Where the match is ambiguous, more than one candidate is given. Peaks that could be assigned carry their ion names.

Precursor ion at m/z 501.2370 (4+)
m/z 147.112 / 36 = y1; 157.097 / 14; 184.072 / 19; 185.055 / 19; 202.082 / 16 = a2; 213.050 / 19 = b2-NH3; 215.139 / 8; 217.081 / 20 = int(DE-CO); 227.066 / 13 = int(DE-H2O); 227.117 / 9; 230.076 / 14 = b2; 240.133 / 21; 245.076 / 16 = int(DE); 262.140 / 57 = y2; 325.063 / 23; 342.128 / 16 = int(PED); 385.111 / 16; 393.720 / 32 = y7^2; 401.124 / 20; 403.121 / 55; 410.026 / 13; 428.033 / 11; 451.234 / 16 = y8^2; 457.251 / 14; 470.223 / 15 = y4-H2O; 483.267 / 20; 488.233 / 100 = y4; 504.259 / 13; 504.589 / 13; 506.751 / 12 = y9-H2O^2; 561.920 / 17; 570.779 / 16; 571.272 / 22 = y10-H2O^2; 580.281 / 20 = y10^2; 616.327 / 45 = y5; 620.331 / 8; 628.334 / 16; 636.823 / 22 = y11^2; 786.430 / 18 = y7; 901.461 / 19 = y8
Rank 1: NDEDQKIEQ[Deamidated]DGIKPEDK, likely; alternatively NDEDQKIEQDGIKPEDK isolated at M+1, long shot; alternatively NDEDQ[Deamidated]KIEQDGIKPEDK, long shot
Measured neutral mass: 2000.919 Da

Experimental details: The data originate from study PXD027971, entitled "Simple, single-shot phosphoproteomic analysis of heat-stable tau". The study covers Macaca mulatta and Rattus norvegicus. Conditions of this sample: material: dorsolateral prefrontal cortex; time: 15.5 years of age; age group: young; extract: heat-stable fraction, TiO2 phosphopeptide enrichment. The peptides result from digestion with trypsin. Data were collected on Q Exactive.